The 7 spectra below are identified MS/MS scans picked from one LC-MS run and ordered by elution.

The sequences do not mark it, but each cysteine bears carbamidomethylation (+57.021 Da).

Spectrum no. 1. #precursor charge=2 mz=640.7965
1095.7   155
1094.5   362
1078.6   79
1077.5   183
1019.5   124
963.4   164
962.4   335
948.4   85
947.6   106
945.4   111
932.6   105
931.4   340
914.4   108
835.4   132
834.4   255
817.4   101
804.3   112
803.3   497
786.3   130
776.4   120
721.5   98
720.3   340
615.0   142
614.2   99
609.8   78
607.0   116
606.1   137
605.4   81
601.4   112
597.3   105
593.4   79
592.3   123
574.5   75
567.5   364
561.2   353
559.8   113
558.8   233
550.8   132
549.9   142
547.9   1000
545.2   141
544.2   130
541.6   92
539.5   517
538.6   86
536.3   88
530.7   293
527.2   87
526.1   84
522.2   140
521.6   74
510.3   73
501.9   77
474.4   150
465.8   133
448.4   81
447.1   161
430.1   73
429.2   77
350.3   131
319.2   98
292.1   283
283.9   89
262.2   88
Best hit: SVYKNQNQGNE (confidence 99%)
Mods: none; Formula: C52H81N17O21; Calculated monoisotopic mass: 1279.5793 Da; Backbone bonds with an ion: 10 of 10; Observed mass: 1279.578 Da
Annotation:
547.9 y9(2+)
803.3 y7
567.5 b10(2+)
1094.5 y9
561.2 y5
931.4 y8
720.3 b6
962.4 b8
834.4 b7
963.4 b8 M+1
447.1 y4
835.4 b7 M+1
350.3 b3
544.2 y5-NH3
786.3 y7-NH3
1019.5 b9
592.3 b5
804.3 y7 M+1
945.4 b8-NH3
914.4 y8-NH3
597.3 y10(2+)
932.6 y8 M+1
817.4 b7-NH3
319.2 y3
721.5 b6 M+1
262.2 y2
429.2 y4-H2O
574.5 b5-H2O
510.3 b9(2+)

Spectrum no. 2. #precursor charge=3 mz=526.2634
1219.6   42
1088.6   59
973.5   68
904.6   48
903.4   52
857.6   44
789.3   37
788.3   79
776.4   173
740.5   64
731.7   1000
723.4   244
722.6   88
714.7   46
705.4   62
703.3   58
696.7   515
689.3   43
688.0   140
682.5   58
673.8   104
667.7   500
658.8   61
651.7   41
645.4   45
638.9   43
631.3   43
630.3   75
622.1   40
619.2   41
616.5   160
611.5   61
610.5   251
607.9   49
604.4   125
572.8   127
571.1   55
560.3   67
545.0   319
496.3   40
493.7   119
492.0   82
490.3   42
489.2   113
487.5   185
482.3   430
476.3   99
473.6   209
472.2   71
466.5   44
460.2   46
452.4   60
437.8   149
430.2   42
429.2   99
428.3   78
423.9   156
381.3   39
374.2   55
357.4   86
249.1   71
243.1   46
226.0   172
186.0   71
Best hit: GKCIRCVVDMNKP (confidence 99%)
Mods: only the fixed ones; Formula: C64H113N21O19S3; Calculated monoisotopic mass: 1575.7684 Da; Backbone bonds with an ion: 8 of 12; Observed mass: 1575.768 Da
Annotation:
731.7 b12(2+)
696.7 y11(2+)
667.7 b11(2+)
545.0 b9(2+)
610.5 b10(2+)
487.5 b8(2+)
226.0 y2-H2O
616.5 y10(2+)
437.8 b7(2+)
604.4 y5
489.2 y4
429.2 b7-NH3(2+) or b7-H2O(2+)
722.6 b12-H2O(2+)
186.0 b2
973.5 b8
1088.6 b9
703.3 y6
490.3 y4 M+1
1219.6 b10

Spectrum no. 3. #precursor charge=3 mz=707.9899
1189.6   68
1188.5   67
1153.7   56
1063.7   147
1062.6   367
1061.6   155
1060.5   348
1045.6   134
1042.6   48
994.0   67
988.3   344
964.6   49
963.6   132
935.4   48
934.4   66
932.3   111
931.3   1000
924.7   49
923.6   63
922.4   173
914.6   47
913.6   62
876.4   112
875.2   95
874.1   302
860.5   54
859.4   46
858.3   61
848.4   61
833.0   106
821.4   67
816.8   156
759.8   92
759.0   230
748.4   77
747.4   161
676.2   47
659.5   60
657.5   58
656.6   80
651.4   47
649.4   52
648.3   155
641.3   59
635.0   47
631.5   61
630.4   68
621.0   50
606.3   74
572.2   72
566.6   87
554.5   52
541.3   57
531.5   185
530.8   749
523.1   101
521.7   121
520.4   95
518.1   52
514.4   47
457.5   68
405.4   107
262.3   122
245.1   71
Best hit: FNNDDSKIGAPSEVQDEKE (confidence 99%)
Mods: none; Formula: C88H136N24O37; Calculated monoisotopic mass: 2120.9498 Da; Backbone bonds with an ion: 14 of 18; Observed mass: 2120.948 Da
Annotation:
931.3 y17(2+)
530.8 y9(2+)
1062.6 b10
1060.5 y9
988.3 y18(2+) or b18(2+)
874.1 y16(2+)
759.0 y14(2+)
747.4 y6
816.8 y15(2+)
648.3 y5
1061.6 y9 M+1
1063.7 b10 M+1
1045.6 b10-NH3
963.6 y8
262.3 b2
876.4 y7
405.4 y3
520.4 y4
566.6 y10(2+)
748.4 y6 M+1
606.3 b5
245.1 b2-NH3
630.4 y5-H2O
1188.5 y11
821.4 b7
934.4 b8
649.4 y5 M+1
964.6 y8 M+1
935.4 b8 M+1
651.4 y12(2+)

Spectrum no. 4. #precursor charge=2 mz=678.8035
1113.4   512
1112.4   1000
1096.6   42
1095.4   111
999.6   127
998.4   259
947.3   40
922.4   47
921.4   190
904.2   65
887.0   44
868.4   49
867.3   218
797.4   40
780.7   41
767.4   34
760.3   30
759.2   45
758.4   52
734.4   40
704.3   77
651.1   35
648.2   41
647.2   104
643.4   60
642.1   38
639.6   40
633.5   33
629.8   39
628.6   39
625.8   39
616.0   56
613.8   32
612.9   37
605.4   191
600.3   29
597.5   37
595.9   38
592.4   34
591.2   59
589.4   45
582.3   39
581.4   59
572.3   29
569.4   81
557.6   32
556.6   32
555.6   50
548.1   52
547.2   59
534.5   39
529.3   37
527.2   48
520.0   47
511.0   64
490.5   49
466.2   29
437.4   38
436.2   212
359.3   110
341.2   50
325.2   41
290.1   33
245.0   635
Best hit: HGIQPNGYMNPE (confidence 99%)
Mods: none; Formula: C58H85N17O19S; Calculated monoisotopic mass: 1355.5928 Da; Backbone bonds with an ion: 7 of 11; Observed mass: 1355.592 Da
Annotation:
1112.4 b10
245.0 y2
1113.4 b10 M+1
998.4 b9
867.3 b8
436.2 b4
605.4 b11(2+)
921.4 y8
999.6 b9 M+1
1095.4 b10-NH3
359.3 y3
647.2 b6
704.3 b7
868.4 b8 M+1
922.4 y8 M+1
648.2 b6 M+1
437.4 b4 M+1
290.1 b3-H2O

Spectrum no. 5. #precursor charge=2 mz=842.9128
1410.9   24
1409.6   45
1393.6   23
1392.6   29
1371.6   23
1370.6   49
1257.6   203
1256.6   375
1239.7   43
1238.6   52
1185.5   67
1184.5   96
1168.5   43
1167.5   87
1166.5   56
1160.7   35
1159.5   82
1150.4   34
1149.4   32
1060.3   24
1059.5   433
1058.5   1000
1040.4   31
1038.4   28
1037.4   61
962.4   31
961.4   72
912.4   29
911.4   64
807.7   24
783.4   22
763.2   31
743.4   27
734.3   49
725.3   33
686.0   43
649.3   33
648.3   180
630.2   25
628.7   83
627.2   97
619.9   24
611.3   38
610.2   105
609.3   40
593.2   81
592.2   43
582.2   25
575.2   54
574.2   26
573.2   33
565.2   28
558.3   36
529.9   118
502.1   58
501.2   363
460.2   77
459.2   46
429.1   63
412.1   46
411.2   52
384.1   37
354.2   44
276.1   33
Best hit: SLNNPTPPTDFPGAKE (confidence 99%)
Mods: none; Formula: C74H113N19O26; Calculated monoisotopic mass: 1683.8104 Da; Backbone bonds with an ion: 9 of 15; Observed mass: 1683.811 Da
Annotation:
1058.5 y10
1059.5 y10 M+1
1256.6 y12
501.2 y5
1257.6 y12 M+1
648.3 y6
529.9 y10(2+)
610.2 b6-NH3
627.2 b6
1184.5 b11
1167.5 b11-NH3
628.7 y12(2+)
1159.5 y11
961.4 y9
1185.5 b11 M+1
429.1 b4
1037.4 b10
502.1 y5 M+1
1166.5 b11-H2O
1238.6 y12-H2O
411.2 b4-H2O
1370.6 y13
1409.6 b14
1168.5 b11-NH3 M+1
1239.7 y12-H2O M+1
609.3 b6-H2O
611.3 b6-NH3 M+1
1160.7 y11 M+1
276.1 y2
649.3 y6 M+1
962.4 y9 M+1
1040.4 y10-H2O
763.2 y7
1392.6 b14-NH3
1038.4 b10 M+1
630.2 y6-H2O
1393.6 b14-NH3 M+1
1371.6 y13 M+1

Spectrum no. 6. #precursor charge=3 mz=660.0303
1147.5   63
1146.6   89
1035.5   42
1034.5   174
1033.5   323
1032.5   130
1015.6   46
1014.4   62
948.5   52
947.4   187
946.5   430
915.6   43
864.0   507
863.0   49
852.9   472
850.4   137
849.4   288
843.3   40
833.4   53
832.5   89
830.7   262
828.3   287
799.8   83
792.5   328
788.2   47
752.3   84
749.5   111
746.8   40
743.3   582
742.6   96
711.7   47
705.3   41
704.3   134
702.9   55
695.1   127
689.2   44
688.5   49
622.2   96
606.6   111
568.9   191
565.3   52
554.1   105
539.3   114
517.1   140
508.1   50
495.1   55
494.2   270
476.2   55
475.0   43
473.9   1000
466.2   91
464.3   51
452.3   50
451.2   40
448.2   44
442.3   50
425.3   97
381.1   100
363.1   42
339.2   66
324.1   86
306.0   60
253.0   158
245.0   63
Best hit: DHAGIPLKISPPVVSYRE (confidence 99%)
Mods: none; Formula: C90H144N24O26; Calculated monoisotopic mass: 1977.0684 Da; Backbone bonds with an ion: 11 of 17; Observed mass: 1977.069 Da
Annotation:
743.3 y13(2+)
864.0 y16(2+)
946.5 y8
1033.5 y9
849.4 y7
828.3 y15(2+)
494.2 b5
947.4 y8 M+1
1034.5 y9 M+1
253.0 b2
517.1 b10(2+) or y9(2+)
850.4 y7 M+1
704.3 b7
1032.5 b10
554.1 y4
381.1 b4
425.3 y7(2+)
466.2 a5
1146.6 y10
832.5 b8
324.1 b3
752.3 y6
799.8 y14(2+)
1147.5 y10 M+1
306.0 b3-H2O
476.2 b5-H2O
495.1 b5 M+1
833.4 b8 M+1
464.3 b9-H2O(2+)
363.1 b4-H2O
705.3 b7 M+1

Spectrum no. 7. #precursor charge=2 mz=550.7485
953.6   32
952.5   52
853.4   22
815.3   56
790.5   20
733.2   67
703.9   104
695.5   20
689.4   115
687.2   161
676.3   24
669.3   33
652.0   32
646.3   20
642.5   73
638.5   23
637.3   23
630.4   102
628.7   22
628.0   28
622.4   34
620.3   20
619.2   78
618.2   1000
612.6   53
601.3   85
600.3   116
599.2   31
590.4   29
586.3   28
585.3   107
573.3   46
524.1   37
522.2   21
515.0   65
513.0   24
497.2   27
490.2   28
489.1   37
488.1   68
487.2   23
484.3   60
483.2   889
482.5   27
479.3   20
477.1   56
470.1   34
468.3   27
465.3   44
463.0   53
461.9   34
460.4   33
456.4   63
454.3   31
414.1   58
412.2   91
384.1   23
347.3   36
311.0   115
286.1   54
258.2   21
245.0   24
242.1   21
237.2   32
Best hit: GDIQGFATYE (confidence 99%)
Mods: none; Formula: C49H69N11O18; Calculated monoisotopic mass: 1099.4822 Da; Backbone bonds with an ion: 6 of 9; Observed mass: 1099.482 Da
Annotation:
618.2 b6
483.2 y4
687.2 y6
600.3 b6-H2O
311.0 y2
689.4 b7
630.4 y5
412.2 y3
619.2 b6 M+1
484.3 y4 M+1
414.1 b4
815.3 y7
286.1 b3
669.3 y6-H2O
258.2 a3

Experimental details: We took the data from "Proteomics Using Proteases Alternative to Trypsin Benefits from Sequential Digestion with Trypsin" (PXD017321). Taxon: Schizosaccharomyces pombe OY26. Recorded for this sample: strain: oy26; material: whole cell lysate; extract: in-gel digest with GluC. Protease: Glu-C. Fragmentation by CID; spectra measured on LTQ Orbitrap Elite. Fragment m/z values are accurate only to about 0.5.